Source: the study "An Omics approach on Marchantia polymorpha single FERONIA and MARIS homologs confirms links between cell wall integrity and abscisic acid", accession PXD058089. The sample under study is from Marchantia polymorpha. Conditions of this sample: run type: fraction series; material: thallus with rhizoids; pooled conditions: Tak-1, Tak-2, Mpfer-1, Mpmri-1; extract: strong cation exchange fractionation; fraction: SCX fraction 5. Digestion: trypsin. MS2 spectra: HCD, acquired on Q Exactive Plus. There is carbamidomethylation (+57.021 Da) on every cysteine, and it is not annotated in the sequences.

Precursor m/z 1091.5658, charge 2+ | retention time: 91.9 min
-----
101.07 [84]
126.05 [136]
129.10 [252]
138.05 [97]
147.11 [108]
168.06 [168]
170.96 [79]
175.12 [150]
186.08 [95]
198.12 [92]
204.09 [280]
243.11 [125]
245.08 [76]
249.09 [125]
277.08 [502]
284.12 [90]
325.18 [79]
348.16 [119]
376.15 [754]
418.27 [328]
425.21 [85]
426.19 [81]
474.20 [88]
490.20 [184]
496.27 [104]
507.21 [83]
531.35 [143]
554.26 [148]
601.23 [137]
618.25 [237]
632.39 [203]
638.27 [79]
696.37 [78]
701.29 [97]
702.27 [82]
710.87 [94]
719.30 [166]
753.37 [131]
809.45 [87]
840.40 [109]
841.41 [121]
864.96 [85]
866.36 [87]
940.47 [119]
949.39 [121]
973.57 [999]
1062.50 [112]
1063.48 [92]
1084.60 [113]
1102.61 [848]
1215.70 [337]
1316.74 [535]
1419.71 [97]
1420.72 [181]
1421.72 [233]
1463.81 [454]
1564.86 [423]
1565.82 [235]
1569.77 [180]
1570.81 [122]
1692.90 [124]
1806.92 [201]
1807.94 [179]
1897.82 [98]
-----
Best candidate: M(ox)EVNQTFTIEPMLTIGTIK
Match probability: 0.99
Mods: oxidation on M1
Monoisotopic mass: 2181.1061 Da
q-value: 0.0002
Protein match: Methionine aminopeptidase (Mp_6g15210, A0AAF6BS89)
Protein positions: 312-330
Neutral mass: 2181.117 Da
Order not fixed by the main ion series: M1-E2, P11-L13, G16-I18
Fragment matches: 101.07 [imm Q], 129.10 [y1-H2O], 147.11 [y1], 243.11 [internal NQ], 249.09 [a2], 277.08 [b2], 348.16 [a3], 376.15 [b3], 418.27 [y4], 426.19 [b4-CH4SO], 490.20 [b4], 531.35 [y5], 554.26 [b5-CH4SO], 601.23 [b5-NH3], 618.25 [b5], 632.39 [y6], 701.29 [b6-H2O], 702.27 [b6-NH3], 719.30 [b6], 866.36 [b7], 949.39 [b8-H2O], 973.57 [y9], 1063.48 [b9-NH3], 1084.60 [y10-H2O], 1102.61 [y10], 1215.70 [y11], 1316.74 [y12], 1463.81 [y13], 1564.86 [y14], 1692.90 [y15]